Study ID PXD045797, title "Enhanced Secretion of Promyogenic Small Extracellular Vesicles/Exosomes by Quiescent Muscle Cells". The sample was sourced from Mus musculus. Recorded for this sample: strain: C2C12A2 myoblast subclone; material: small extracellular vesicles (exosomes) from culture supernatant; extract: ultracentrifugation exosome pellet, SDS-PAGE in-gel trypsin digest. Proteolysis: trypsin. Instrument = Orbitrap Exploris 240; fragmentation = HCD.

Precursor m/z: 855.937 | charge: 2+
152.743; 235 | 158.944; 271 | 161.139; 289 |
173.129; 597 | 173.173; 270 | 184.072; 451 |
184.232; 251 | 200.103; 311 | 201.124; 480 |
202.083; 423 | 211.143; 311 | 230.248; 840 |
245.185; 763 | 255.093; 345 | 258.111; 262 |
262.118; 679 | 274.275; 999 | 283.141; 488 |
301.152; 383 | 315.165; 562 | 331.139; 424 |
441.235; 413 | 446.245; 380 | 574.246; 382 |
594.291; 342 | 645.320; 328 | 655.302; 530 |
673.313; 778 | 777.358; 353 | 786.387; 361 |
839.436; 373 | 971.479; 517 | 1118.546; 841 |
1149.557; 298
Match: AGATSEGVLANFFNSLL (very strong)
Elemental formula: C77H119N19O25
Calculated mass: 1709.8625 Da
Explained intensity: 38%
Cleavages seen: 7 of 16
Protein: Cytoplasmic dynein 1 light intermediate chain 1 (Dync1li1, Q8R1Q8)
Position in protein: 436-452
Organism: Mus musculus
Peptide ends: one end was not made by the enzyme
Order not shown by the fragments: A1-A3, S5-G7, L9-N11, F13-S15
Ions assigned:
ion	m/z
b3	200.103
y2	245.185
b4-18	283.141
b4	301.152
int(NSL)	315.165
b7	574.246
a8	645.320
b8-18	655.302
b8	673.313
b11	971.479
b12	1118.546